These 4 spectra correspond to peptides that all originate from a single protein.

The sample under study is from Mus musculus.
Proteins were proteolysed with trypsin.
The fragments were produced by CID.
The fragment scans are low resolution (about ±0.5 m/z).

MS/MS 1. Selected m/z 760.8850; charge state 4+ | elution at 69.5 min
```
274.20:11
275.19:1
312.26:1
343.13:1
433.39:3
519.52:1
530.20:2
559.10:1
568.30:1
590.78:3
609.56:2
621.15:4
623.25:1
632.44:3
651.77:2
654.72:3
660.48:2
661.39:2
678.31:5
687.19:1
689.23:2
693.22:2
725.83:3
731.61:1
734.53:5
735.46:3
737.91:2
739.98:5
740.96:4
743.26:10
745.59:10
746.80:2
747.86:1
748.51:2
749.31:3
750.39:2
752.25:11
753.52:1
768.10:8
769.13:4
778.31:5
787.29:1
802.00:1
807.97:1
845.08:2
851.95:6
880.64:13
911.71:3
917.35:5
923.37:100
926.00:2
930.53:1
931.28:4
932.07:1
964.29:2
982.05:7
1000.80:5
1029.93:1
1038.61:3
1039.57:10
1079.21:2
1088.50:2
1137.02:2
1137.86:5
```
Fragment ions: y2 (274.20) | b4 (621.15) | y12++ (678.31) | b12++ (743.26) | b5 (768.10) | b5 13C (769.13) | y15++ (851.95) | y16++ (880.64) | b24+++ (923.37) | b7 (964.29) | y21++ (1137.02)
Peptide matches:
1) (tmt)-GSSC(cam)FPVDTTGFSLHSAIYAARPDVR	0.99

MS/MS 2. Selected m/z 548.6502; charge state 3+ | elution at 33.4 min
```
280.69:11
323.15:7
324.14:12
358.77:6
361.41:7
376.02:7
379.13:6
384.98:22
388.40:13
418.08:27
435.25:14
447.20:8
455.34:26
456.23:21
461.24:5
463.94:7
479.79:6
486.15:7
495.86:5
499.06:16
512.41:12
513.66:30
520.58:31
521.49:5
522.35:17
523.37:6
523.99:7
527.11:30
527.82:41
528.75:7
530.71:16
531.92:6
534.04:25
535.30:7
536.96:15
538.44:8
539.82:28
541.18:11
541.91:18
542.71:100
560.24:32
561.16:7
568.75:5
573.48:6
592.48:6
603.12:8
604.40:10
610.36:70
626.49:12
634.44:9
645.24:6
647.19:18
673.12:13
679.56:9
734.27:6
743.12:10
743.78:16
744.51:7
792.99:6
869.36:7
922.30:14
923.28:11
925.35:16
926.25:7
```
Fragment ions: y3++ (280.69) | y4++ (324.14) | y1 (376.02) | b2 (418.08) | b7++ (435.25) | y7++ (486.15) | b8++ (499.06) | y3 (560.24) | y3 13C (561.16) | y4 (647.19) | b5 (673.12) | b7 (869.36)
Peptide matches:
1) (tmt)-STPASPVQSPSK(tmt)	0.98

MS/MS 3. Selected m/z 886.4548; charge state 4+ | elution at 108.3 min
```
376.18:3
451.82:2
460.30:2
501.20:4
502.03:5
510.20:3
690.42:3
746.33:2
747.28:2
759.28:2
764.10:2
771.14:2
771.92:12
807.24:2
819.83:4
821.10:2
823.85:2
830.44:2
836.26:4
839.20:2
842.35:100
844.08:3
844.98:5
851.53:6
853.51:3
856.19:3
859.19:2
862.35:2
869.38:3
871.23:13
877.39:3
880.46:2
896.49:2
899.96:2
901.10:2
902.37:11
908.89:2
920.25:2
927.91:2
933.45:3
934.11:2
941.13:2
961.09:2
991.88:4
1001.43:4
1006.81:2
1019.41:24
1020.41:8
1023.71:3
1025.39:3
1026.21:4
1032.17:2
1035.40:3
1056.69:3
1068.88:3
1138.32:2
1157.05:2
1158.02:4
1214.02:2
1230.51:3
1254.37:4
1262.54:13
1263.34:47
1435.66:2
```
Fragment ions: y1 (376.18) | y15+++ (771.92) | y17+++ (842.35) | y10++ (871.23) | b6-H2O or b14++ (902.37) | b6 (920.25) | b7 (1019.41) | b7 13C (1020.41) | b9 (1230.51) | y17++ (1262.54)
Peptide matches:
1) (tmt)-DESEETVPNPFSQLTDQELEEYK(tmt)K(tmt)	0.99

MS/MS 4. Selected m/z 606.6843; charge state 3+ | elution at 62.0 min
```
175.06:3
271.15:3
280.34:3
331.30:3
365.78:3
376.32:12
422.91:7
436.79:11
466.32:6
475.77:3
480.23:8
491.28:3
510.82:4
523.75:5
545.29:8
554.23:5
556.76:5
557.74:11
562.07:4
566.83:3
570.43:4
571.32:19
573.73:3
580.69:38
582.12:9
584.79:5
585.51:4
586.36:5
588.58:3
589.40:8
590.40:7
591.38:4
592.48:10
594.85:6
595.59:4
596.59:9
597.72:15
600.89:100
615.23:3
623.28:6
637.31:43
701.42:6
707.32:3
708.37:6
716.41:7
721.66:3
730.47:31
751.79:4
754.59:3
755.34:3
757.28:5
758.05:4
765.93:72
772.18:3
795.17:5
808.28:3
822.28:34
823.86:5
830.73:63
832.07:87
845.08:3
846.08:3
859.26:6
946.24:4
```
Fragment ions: y1 (175.06) | b4++ (436.79) | y4 (545.29) | b7++ (580.69) | precursor-H2O+++ (600.89) | b8++ (637.31) | a3 or b9++ (730.47) | b10++ (765.93) | b11++ (822.28)
Peptide matches:
1) (tmt)-K(tmt)GNNSSNIWALR	0.99

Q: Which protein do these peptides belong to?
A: Beta-adducin (Add2, Q9QYB8).

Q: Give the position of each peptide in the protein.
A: KGNNSSNIWALR (77-88), GSSCFPVDTTGFSLHSAIYAARPDVR (198-223), DESEETVPNPFSQLTDQELEEYKK (547-570), STPASPVQSPSK (598-609).

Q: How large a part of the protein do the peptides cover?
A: 10% coverage, from 74 of 725 residues.